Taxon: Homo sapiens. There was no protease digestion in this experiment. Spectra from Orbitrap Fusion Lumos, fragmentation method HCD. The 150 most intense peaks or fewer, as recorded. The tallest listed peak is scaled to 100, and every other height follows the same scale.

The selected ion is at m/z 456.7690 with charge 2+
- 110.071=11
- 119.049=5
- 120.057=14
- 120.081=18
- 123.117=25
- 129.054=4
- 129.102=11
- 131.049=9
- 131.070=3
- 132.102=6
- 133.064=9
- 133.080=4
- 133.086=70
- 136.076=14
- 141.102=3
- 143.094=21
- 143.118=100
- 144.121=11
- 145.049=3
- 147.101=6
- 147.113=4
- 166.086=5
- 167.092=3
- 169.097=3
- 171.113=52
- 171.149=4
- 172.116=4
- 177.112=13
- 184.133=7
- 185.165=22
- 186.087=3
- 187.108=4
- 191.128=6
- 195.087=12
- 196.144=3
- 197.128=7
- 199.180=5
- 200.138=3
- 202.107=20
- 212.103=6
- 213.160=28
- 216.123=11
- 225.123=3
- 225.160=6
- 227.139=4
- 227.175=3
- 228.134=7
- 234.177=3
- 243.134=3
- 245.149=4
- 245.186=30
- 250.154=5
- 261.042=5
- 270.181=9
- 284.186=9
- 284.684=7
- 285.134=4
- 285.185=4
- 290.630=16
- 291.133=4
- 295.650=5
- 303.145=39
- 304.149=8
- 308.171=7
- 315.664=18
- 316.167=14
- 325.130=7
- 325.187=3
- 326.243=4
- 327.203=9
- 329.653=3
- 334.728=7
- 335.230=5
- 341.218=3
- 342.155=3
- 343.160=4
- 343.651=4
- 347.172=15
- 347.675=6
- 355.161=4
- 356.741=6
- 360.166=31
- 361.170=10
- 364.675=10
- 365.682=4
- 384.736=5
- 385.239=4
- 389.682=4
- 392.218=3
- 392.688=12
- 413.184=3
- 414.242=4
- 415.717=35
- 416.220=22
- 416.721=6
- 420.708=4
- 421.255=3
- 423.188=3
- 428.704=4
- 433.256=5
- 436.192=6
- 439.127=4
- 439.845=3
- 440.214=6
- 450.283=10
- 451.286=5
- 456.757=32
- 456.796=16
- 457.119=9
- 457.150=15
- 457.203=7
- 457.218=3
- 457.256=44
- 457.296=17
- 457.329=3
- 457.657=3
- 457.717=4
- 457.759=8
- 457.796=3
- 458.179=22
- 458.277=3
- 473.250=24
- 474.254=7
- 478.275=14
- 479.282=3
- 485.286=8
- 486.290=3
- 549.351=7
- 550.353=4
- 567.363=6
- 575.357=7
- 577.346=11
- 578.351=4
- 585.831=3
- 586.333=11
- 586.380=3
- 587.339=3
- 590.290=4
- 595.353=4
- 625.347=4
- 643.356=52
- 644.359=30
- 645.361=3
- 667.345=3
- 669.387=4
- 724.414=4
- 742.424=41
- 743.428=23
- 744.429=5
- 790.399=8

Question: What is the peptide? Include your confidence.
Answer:
#1 AVVGILGHF	firm

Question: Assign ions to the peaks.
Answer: y1 (166.086), y2 (303.145), y3 (360.166), y4 (473.250), y5 (586.333), y6 (643.356), y7 (742.424), b2 (171.113), b3 (270.181), b4 (327.203), y2-H2O (285.134), y3-H2O (342.155), a2 (143.118), internal LGH (308.171), internal GILG (341.218), internal ILGH (421.255), imm. H (110.071), imm. F (120.081), a2 13C (144.121), b2 13C (172.116), y2 13C (304.149), y3 13C (361.170), y4 13C (474.254), y5 13C (587.339), y6 13C (644.359), y6 13C2 (645.361), y7 13C (743.428), y7 13C2 (744.429)

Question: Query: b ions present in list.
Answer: b2, b3 and b4.

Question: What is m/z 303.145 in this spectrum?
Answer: The peak at m/z 303.145 belongs to y2, i.e. the last 2 residues (HF), charge 1+.

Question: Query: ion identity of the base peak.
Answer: You are looking at a2 at m/z 143.118, which corresponds to the first 2 residues (AV), charge 1+, minus CO.